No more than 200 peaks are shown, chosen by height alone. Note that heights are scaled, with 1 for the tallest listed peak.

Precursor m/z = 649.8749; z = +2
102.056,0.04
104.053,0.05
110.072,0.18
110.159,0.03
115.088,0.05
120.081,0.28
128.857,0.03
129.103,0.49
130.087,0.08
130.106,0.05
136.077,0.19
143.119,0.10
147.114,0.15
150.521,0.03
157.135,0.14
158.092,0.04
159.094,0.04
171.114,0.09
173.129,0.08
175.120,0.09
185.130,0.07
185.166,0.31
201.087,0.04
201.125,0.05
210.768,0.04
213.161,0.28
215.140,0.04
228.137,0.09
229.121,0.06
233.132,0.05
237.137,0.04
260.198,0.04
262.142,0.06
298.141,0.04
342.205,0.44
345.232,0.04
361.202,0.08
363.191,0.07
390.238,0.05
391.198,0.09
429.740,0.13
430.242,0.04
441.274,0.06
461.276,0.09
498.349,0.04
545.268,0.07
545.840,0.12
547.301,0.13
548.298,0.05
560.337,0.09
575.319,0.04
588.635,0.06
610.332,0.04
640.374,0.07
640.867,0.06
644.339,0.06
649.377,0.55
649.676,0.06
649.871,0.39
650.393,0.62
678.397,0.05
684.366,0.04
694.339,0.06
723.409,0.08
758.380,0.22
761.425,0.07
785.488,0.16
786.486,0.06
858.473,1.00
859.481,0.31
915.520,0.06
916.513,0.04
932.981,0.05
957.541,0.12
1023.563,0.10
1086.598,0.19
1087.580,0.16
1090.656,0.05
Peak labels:
immonium E	102.056
y1-NH3	158.092
y1	175.120
a2	185.166
b2	213.161
b3	342.205
y8++	429.740
y8++ isotope	430.242
b4	441.274
y5	575.319
precursor-H2O++	640.867
precursor++	649.871
y7	761.425
y8	858.473
y8 isotope	859.481
y9	957.541
y10	1086.598
Top candidate: LVEVPSVTEGLR, 99%
PTMs: none
Molecular formula: C57H99N15O19
Error: +8.5 ppm
Explained intensity: 37%
Bonds covered: 6 of 11
Observed mass: 1297.735 Da

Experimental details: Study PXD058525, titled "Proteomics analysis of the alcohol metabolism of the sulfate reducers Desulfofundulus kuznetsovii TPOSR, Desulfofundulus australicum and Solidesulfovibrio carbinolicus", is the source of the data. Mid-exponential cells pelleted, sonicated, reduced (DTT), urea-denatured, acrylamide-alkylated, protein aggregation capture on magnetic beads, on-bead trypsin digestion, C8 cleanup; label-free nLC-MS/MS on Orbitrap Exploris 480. Sample details: material: cells; genotype: wild type; treatment: electron donor: methanol; dose: 20 mM; medium: sulfate basal medium with cobalt and vitamin B12; time: mid-exponential phase. Proteolytic enzyme: trypsin. Mass spectrometer: Orbitrap Exploris 480. Fragmentation method: HCD.